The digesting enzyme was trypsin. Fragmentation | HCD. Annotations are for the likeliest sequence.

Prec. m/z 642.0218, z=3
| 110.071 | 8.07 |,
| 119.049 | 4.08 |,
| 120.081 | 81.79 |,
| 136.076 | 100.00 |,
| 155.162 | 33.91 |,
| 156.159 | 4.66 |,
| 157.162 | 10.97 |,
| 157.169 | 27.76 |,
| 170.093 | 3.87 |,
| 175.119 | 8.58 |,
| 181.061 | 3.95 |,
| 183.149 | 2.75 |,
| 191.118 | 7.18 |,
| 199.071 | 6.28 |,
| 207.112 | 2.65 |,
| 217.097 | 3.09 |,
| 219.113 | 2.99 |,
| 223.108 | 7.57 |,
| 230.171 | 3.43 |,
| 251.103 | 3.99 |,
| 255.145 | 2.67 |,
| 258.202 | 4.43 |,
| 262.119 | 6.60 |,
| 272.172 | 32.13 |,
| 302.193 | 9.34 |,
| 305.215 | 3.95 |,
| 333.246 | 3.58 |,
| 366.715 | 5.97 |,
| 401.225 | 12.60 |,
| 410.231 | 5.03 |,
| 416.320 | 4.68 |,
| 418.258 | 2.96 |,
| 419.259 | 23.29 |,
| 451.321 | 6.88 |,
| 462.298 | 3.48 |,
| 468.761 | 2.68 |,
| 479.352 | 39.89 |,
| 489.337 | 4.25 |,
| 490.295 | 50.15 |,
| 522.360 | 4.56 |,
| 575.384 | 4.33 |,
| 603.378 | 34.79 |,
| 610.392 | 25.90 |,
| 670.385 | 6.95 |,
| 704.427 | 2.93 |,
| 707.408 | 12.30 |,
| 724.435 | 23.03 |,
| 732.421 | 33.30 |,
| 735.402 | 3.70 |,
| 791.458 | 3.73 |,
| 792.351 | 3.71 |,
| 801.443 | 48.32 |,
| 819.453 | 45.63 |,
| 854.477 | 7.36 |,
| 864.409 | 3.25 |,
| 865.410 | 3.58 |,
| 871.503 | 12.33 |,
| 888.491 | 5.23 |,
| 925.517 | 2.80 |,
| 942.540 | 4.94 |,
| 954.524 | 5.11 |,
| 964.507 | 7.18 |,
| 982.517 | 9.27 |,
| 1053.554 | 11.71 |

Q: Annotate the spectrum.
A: {"imm. Y": 136.076, "internal-SY-CO": 223.108, "internal-SY": 251.103, "cleaved tag": 305.215, "b1": 419.259, "y1": 451.321, "a2": 462.298, "b2": 490.295, "a3": 575.384, "b3": 603.378, "a4": 704.427, "b4": 732.421, "a5": 791.458, "b5-H2O": 801.443, "b5": 819.453, "a6": 954.524, "b6-H2O": 964.507, "b6": 982.517}

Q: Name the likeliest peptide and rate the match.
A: (tmtpro)-NALESYTYNIK(tmtpro) [0.90]

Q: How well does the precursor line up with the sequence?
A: Theoretical m/z = 642.0272, thus error = -8.5 ppm.

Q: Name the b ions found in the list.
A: b1, b2, b3, b4, b5 and b6.